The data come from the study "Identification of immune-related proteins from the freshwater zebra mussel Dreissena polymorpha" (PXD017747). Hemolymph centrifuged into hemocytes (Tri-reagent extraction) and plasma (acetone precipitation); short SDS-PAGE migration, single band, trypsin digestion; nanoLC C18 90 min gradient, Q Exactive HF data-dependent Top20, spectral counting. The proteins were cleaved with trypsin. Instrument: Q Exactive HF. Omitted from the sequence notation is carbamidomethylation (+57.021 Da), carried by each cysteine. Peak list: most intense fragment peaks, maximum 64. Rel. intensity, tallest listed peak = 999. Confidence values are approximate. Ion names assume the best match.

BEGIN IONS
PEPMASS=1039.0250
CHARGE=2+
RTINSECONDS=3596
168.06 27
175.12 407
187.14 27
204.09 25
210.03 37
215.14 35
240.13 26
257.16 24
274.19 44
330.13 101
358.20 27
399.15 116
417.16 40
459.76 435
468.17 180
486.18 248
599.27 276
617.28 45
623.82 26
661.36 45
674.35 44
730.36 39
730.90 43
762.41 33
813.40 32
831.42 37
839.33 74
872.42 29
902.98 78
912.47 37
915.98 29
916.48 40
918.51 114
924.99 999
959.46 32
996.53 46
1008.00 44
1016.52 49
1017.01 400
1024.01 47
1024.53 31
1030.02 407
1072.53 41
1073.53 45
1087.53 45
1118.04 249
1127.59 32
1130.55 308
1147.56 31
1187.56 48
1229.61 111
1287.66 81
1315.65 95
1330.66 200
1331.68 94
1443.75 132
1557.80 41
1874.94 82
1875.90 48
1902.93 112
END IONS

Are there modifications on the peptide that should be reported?
Reportable modification: yes; acetylation on the N-terminus.

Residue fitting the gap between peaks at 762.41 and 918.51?
Subtraction gives 156.10, which matches the residue mass of arginine (R) (156.10).

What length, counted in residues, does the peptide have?
Residue count: 20.

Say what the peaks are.
y1: 175.12
y2: 274.19
y6: 661.36
y7: 762.41
y8: 918.51
y12^2: 623.82
y13^2: 674.35
y14^2: 730.90
y18^2: 924.99
b3: 330.13
b4: 417.16
b6: 617.28
b7: 730.36
b13: 1315.65
b19: 1902.93
y2-NH3: 257.16
y3-NH3: 358.20
y9-NH3: 1016.52
y10-H2O: 1072.53
y10-NH3: 1073.53
y11-NH3: 1130.55
y12-NH3: 1229.61
y13-NH3: 1330.66
y14-NH3: 1443.75
y18-H2O^2: 915.98
y18-NH3^2: 916.48
b4-H2O: 399.15
b5-H2O: 486.18
b6-H2O: 599.27
b8-H2O: 813.40
b9-H2O: 912.47
a19: 1874.94
prec-H2O^2: 1030.02
internal LT-CO: 187.14
internal LT: 215.14

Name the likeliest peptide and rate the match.
[Acetyl]-ADTSSLLTVGGDRTTGQTVR
How sure: very high
Also possible: none in contention

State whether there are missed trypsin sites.
1 found, after R13.

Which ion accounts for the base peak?
m/z 924.99 represents y18^2, namely the last 18 residues (TSSLLTVGGDRTTGQTVR), charge 2+.

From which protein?
T-complex protein 1 subunit alpha (DPMN_102628, A0A9D4LJC9), residues 2 to 21.

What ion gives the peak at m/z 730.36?
m/z 730.36 represents b7, namely the first 7 residues (ADTSSLL), charge 1+.